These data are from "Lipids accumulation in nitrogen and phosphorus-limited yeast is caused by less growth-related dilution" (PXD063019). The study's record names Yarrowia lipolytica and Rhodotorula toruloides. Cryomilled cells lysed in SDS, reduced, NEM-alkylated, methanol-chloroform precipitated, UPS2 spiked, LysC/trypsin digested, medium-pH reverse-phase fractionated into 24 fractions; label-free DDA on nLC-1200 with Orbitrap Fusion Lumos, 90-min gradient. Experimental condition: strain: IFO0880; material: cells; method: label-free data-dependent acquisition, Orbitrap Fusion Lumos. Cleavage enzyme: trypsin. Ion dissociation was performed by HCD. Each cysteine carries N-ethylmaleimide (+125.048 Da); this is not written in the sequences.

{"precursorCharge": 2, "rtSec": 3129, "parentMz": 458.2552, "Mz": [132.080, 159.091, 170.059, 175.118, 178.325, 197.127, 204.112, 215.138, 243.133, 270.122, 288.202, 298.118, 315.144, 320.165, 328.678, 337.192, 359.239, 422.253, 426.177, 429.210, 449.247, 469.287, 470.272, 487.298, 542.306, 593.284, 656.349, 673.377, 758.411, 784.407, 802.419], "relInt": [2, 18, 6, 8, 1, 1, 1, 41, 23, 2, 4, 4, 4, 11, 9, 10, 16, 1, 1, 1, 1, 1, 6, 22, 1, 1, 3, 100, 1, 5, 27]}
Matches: {"LEWQALR": "75%", "IEWQALR": "20%"}
The sequence fits with Ile and with Leu.
Matched peaks (first sequence):
159.091: imm. W
175.118: y1
215.138: a2
243.133: b2
288.202: y2
315.144: WQ internal
328.678: y5-17^2
337.192: y5^2
359.239: y3
429.210: b3
449.247: p-18^2
469.287: y4-18
470.272: y4-17
487.298: y4
656.349: y5-17
673.377: y5
784.407: y6-18
802.419: y6